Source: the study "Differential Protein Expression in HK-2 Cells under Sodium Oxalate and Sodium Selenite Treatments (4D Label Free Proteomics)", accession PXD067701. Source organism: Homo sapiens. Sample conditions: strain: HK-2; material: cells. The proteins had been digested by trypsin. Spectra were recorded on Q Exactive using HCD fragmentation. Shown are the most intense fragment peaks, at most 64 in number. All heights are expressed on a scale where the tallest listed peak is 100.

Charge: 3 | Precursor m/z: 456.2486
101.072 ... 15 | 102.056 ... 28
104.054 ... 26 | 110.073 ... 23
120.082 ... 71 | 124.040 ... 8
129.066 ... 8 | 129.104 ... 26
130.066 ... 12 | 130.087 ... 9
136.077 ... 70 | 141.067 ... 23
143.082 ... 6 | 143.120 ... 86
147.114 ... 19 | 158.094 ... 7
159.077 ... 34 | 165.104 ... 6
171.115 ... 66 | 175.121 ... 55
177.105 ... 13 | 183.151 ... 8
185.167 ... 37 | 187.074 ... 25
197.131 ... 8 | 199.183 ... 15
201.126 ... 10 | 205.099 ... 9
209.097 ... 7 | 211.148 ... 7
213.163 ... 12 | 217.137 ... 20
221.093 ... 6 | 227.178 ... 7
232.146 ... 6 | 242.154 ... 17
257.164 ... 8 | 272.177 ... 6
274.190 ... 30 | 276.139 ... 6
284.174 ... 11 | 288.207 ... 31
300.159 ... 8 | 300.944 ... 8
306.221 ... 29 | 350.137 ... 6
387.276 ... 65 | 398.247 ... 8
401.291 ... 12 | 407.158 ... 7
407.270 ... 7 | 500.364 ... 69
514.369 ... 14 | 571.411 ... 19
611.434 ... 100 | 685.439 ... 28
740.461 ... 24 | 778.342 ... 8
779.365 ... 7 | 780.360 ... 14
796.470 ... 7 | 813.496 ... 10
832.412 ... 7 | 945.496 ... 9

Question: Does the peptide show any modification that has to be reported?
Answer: None to report.

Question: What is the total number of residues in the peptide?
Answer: 12 amino acid residues.

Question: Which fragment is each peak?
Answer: 175.121: y1+; 274.190: y2+; 387.276: y3+; 500.364: y4+; 685.439: y6+; 813.496: y7+; 187.074: b2+; 350.137: b3+; 407.158: b4+; 158.094: y1-NH3+; 257.164: y2-NH3+; 796.470: y7-NH3+; 159.077: a2+; 101.072: imm(Q); 102.056: imm(E); 120.082: imm(F); 136.077: imm(Y)

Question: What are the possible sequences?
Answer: GEYGFQNALIVR
Confidence: confident, 99%

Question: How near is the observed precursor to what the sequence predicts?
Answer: Using the theoretical m/z of 456.2420, one obtains an error of +14.5 ppm.